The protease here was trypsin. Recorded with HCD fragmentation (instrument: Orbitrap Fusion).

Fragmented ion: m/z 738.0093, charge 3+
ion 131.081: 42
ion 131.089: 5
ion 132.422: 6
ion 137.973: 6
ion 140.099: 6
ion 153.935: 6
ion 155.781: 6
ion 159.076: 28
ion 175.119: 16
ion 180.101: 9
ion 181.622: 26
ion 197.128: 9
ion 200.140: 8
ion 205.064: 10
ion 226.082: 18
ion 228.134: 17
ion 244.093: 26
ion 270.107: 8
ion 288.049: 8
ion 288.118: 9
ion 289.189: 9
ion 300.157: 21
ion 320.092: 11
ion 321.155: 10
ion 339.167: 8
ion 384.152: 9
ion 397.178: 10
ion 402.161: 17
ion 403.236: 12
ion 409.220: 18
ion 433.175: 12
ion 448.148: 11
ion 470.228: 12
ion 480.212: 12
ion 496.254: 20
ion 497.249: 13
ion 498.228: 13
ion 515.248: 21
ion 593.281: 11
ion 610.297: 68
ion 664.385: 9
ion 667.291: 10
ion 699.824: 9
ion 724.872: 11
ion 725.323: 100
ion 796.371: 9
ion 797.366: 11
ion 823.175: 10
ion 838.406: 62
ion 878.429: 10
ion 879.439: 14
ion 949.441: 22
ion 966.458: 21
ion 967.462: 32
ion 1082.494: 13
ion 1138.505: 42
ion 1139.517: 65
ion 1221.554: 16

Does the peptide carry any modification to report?
Yes, the peptide bears oxidation on M10.

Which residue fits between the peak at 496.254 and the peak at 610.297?
The difference is 114.043, which corresponds to asparagine (N), residue mass 114.043.

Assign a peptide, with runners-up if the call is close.
SAENLGELLM[Oxidation]GDQIDNSAYR [99%]

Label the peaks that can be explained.
131.081 = a2, 159.076 = b2, 175.119 = y1, 200.140 = int(NL-CO), 205.064 = int(M[Oxidation]G), 226.082 = int(EN-H2O), 228.134 = int(NL), 244.093 = int(EN), 270.107 = b3-H2O, 288.118 = b3, 300.157 = int(LGE), 320.092 = int(M[Oxidation]GD), 321.155 = y2-NH3, 384.152 = b4-H2O, 402.161 = b4, 409.220 = y3, 433.175 = int(LM[Oxidation]GD), 448.148 = int(M[Oxidation]GDQ), 496.254 = y4, 498.228 = b5-NH3, 515.248 = b5, 610.297 = y5, 699.824 = y12++, 725.323 = y6, 796.371 = b8-H2O, 797.366 = b8-NH3, 838.406 = y7, 949.441 = y8-NH3, 966.458 = y8, 1138.505 = y10, 1221.554 = y11-CH4SO

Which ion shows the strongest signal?
m/z 725.323 is y6: the last 6 residues (DNSAYR), charge 1+.

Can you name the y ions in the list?
y1, y3, y4, y5, y6, y7, y8, y10 and y12.

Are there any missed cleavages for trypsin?
No, none.